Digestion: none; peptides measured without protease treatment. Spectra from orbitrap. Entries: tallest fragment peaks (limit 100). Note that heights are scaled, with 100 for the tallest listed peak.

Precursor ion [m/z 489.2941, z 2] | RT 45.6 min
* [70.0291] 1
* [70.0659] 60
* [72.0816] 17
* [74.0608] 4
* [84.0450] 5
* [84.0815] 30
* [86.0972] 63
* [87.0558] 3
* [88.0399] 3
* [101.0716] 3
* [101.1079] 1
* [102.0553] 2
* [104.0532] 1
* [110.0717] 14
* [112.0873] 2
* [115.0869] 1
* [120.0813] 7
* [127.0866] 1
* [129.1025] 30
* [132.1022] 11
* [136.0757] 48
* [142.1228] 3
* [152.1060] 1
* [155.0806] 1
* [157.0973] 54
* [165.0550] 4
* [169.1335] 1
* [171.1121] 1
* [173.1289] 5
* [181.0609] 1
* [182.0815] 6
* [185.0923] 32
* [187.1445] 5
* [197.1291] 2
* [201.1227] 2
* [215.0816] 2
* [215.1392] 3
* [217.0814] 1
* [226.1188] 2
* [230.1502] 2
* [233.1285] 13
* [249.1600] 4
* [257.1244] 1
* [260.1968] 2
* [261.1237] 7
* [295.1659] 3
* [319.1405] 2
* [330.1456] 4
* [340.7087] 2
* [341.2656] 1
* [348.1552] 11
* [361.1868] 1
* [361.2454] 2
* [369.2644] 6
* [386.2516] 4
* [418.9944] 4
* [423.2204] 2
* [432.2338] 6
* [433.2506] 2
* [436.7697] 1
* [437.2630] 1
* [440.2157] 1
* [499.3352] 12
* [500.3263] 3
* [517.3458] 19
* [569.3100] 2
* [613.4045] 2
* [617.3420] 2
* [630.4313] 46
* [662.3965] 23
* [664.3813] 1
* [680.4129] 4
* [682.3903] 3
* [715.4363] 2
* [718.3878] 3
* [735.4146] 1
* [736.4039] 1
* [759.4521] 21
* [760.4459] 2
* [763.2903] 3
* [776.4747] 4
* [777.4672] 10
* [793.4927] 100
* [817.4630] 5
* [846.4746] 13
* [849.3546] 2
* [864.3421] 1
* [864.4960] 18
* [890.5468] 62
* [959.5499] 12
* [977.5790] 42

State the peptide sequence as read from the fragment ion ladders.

The precursor's neutral mass is 976.574 Da, given m/z 489.2941 and charge 2+.

y ladder from the C-terminus, baseline water + proton = 19.018:
y1 132.1022: +113.0844 = L/I
y2 260.1968: +128.0946 = K
y3 361.2454: +101.0486 = T
y4 517.3458: +156.1004 = R
y5 630.4313: +113.0855 = L/I
y6 793.4927: +163.0614 = Y
y7 890.5468: +97.0541 = P
From the last y ion to the whole peptide (MH+): 87.03 = S

b ladder (N-terminus first), start = proton (1.007):
b2 185.0923: +184.0850 = possibly P + S (order not shown)
b3 348.1552: +163.0629 = Y
b5 617.3420: +269.1868 = possibly L/I + R (order not shown)
b6 718.3878: +101.0458 = T
Taking water and the last b ion from MH+ leaves 241.18 = possibly K + L/I (order not shown)

For the matched peptide, SPYIRTKL, the calculated mass is 976.571 Da. These steps cannot tell L from I.

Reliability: 0.99
Annotated peaks:
793.4927,y6
86.0972,L/I immonium
890.5468,y7
70.0659,P immonium
157.0973,a2
136.0757,Y immonium
630.4313,y5
977.5790,parent
185.0923,b2
84.0815,K-NH3 immonium
759.4521,int PYIRTK
517.3458,y4
233.1285,int PY-CO
499.3352,y4-H2O
132.1022,y1
348.1552,b3
261.1237,int PY
74.0608,T immonium
330.1456,b3-H2O
386.2516,int RTK
718.3878,b6
260.1968,y2
112.0873,R-NH3 immonium
617.3420,b5
613.4045,y5-NH3
361.2454,y3
230.1502,int TK
437.2630,y7-NH3++
101.1079,K immonium
436.7697,y7-H2O++